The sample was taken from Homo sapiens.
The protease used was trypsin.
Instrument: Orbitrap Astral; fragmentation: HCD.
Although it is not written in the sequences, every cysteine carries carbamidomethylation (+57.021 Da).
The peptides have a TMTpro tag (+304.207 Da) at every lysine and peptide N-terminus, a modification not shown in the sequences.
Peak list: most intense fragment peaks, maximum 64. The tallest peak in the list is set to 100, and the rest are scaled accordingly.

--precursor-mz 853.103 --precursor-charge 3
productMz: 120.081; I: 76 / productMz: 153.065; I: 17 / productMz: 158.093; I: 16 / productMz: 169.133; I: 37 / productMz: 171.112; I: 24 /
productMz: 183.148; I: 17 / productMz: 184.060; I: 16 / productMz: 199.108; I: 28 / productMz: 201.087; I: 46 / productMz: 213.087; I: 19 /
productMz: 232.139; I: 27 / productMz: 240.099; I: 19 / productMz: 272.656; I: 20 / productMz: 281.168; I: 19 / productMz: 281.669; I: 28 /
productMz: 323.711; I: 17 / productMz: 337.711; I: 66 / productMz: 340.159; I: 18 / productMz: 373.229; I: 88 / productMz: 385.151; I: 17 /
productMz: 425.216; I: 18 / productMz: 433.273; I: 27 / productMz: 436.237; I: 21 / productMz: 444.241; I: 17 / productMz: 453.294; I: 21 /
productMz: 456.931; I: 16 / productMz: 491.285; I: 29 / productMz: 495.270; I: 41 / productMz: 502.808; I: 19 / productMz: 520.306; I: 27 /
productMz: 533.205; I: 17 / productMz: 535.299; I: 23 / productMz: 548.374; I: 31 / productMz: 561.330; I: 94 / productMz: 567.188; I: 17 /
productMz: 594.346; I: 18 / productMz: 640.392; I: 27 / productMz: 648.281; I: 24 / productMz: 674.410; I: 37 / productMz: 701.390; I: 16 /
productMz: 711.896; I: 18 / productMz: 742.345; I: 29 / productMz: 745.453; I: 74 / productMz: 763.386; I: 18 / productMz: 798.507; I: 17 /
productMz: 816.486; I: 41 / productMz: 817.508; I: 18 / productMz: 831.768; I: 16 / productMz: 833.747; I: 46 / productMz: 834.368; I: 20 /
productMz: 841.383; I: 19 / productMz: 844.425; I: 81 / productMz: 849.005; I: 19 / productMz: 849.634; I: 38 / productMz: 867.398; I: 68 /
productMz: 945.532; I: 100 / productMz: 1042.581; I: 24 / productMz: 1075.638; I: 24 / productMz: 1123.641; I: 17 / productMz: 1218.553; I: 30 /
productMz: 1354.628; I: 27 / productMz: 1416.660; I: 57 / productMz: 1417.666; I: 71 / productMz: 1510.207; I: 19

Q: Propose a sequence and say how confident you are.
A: QQLAAEPVPTGFFNMWGFGR
Reliability: 0.99

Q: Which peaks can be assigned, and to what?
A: 120.081 = imm(F) | 158.093 = y1-17 | 232.139 = y2 | 433.273 = b1 | 436.237 = y4 | 561.330 = b2 | 674.410 = b3 | 745.453 = b4 | 816.486 = b5 | 867.398 = y7 | 945.532 = b6 | 1042.581 = b7 | 1123.641 = b8-18 | 1218.553 = y10 | 1416.660 = y12 | 1417.666 = y12 13C

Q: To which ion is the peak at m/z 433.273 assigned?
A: Peak m/z 433.273 -> b1: the first residue (Q), charge 1+.